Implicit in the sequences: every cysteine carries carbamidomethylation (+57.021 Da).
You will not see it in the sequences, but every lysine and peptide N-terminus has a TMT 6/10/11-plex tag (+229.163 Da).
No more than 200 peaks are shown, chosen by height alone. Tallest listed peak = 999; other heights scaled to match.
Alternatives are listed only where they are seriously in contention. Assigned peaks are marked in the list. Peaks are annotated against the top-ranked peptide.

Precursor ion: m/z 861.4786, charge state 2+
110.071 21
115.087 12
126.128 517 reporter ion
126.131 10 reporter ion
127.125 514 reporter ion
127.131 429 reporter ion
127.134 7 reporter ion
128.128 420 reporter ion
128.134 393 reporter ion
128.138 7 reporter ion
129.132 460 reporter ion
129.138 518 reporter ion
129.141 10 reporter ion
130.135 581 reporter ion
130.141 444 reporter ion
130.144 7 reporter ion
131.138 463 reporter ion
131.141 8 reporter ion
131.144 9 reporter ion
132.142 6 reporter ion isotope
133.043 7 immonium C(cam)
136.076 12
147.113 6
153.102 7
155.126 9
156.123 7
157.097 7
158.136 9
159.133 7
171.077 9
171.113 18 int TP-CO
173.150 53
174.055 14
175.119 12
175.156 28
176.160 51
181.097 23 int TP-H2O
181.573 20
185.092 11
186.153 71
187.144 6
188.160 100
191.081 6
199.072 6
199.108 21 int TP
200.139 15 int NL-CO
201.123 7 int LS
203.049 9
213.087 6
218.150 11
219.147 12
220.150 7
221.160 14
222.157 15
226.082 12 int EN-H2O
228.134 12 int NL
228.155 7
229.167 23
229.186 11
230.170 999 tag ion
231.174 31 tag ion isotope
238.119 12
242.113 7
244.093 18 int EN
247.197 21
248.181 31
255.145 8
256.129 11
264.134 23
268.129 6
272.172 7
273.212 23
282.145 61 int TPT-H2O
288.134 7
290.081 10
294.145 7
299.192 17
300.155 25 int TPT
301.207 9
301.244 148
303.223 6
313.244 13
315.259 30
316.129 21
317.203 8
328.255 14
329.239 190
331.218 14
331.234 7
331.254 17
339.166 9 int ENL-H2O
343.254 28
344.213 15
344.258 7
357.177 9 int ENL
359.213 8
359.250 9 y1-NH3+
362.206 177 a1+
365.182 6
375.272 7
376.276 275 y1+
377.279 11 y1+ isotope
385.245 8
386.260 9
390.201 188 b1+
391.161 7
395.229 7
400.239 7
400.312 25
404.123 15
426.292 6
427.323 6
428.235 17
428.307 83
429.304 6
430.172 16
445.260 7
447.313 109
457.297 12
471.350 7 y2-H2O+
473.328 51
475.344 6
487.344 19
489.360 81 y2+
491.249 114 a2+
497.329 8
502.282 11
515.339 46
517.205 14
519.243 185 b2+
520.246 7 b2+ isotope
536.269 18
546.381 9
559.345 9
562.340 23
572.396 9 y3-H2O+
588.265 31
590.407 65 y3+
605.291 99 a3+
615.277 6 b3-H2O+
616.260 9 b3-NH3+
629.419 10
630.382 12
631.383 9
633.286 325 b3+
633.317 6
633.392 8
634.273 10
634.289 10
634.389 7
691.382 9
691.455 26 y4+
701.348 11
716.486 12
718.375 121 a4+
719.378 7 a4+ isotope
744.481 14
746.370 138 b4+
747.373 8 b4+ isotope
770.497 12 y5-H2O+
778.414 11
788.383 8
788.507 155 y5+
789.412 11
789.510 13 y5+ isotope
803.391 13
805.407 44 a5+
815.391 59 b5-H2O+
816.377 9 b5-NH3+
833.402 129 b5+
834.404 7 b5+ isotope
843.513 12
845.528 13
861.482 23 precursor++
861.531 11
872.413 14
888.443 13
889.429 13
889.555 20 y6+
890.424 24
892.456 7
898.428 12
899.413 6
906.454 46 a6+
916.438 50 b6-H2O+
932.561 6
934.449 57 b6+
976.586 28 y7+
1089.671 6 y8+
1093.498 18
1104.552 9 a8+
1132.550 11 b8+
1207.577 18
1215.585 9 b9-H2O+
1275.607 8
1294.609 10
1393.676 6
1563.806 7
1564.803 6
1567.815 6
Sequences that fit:
#1 CENLSTPTTLK - very high, 99%
Elemental formula: C68[13C]8H130N16[15N]2O24S | Calculated mass: 1720.9435 Da | From protein: Huntingtin (Htt, P42859) | Residues: 1940-1950 | Observed mass: 1720.943 Da | Residues the ladder does not order: none

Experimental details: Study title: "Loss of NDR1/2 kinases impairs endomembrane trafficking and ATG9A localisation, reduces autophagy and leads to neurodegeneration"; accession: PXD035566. Organism(s): Mus musculus. Hippocampus lysis, trypsin digestion, TMT 10-plex labelling, pooling, C18 cleanup, sequential TiO2/Fe-NTA phosphoenrichment (flow-through for total proteome), high-pH reversed-phase fractionation; DDA on Orbitrap Eclipse with HCD MS2 or SPS MS3. Conditions of this sample: strain: C57BL/6J background; material: hippocampus; time: postnatal day 20; extract: total proteome (phospho-enrichment flow-through), high-pH reversed-phase fraction; tmt mix: 5 control and 5 Ndr1/2 double knockout hippocampi; fraction: high-pH fraction 4. The protease here was trypsin. Fragment spectra were generated by HCD and measured on Orbitrap Eclipse.